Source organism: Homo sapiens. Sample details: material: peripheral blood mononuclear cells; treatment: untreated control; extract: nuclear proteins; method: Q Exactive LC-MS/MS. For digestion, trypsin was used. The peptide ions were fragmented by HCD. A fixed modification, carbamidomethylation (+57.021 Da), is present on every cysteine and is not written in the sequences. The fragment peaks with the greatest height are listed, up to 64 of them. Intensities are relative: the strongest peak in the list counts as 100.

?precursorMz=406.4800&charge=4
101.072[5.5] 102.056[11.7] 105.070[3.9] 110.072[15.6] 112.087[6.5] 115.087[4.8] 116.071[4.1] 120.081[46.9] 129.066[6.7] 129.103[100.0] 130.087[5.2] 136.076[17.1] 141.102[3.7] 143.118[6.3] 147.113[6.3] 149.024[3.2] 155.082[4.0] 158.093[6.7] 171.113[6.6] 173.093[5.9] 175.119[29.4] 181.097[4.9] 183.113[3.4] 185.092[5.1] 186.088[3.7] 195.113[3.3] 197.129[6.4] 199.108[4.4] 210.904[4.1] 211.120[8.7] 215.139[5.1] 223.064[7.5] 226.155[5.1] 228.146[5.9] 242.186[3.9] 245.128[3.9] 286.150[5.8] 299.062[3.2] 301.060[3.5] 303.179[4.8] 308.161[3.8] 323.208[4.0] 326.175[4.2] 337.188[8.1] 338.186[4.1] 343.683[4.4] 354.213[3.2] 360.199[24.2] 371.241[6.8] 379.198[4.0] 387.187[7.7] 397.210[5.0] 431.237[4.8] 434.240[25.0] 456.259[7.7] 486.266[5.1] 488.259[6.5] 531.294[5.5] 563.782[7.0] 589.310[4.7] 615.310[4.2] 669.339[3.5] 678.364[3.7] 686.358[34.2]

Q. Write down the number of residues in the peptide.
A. Its length is 15 residues.

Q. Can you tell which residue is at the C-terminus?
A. That is arginine (R).

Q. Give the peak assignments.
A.
y1: 175.12
y2: 303.18
y3: 360.20
y4: 431.24
y5: 488.26
y6: 589.31
y7: 686.36
y7^2: 343.68
y1-17: 158.09
y2-17: 286.15
y7-17: 669.34
b3-18: 337.19
b4-18: 434.24
b5-18: 531.29
b6-18: 678.36
a1: 102.06
a2: 199.11
int(GA): 129.07
int(GQ): 186.09
int(PP): 195.11
int(PK): 226.16
int(LK): 242.19
int(PF): 245.13
int(PKP): 323.21
Q immonium: 101.07
R-17 immonium: 112.09
F immonium: 120.08

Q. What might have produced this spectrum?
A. EPKPPFLKPTGAGQR
Match confidence: 99%
Other possibilities: none found

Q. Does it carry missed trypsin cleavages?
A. Count: 0.

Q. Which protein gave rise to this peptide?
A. FYN-binding protein 1 (FYB1, O15117), residues 77 to 91.

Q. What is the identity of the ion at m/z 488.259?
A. m/z 488.259, ion y5, the last 5 residues (GAGQR), charge 1+.

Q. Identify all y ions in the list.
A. y1, y2, y3, y4, y5, y6 and y7.